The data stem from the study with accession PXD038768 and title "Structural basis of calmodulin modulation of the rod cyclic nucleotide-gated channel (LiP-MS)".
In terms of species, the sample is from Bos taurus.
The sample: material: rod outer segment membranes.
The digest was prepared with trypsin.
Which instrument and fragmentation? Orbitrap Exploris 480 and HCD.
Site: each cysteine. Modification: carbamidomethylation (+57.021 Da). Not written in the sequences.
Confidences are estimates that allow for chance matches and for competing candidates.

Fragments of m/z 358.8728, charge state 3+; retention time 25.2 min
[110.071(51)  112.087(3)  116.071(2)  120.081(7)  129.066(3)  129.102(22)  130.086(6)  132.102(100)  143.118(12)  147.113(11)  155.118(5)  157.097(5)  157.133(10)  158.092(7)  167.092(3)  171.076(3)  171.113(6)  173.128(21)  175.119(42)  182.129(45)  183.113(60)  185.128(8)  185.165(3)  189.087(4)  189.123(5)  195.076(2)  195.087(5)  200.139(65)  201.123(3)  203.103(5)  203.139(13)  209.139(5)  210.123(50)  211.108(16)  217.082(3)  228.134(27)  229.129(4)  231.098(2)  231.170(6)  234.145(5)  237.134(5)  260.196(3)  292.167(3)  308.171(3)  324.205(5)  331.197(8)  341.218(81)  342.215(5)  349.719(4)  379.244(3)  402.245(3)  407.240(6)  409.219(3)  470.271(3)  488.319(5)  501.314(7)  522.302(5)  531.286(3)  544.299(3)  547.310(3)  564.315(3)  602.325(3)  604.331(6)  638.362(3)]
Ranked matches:
1. TVHVGIHPSK - highly likely, 90%
Molecular formula: C48H79N15O13 | Theoretical neutral mass: 1073.5982 Da | Intensity explained: 31% | Bond coverage: 5 of 9 | Observed mass: 1073.597 Da | Specificity: one end was not made by the enzyme | Residues the ladder does not order: T1-V2, H3-V4, G5-H7
Ion assignments: 183.113 -> b2-18; 110.071 -> imm H; 210.123 -> b4-18^2; 129.102 -> y1-18; 173.128 -> a2; 147.113 -> y1; 331.197 -> y3; 130.086 -> y1-17; 407.240 -> HVGI internal; 157.097 -> y3-18^2; 234.145 -> y2; 201.123 -> b2; 292.167 -> y8^3; 564.315 -> y5-17; 308.171 -> GIH internal; 638.362 -> y6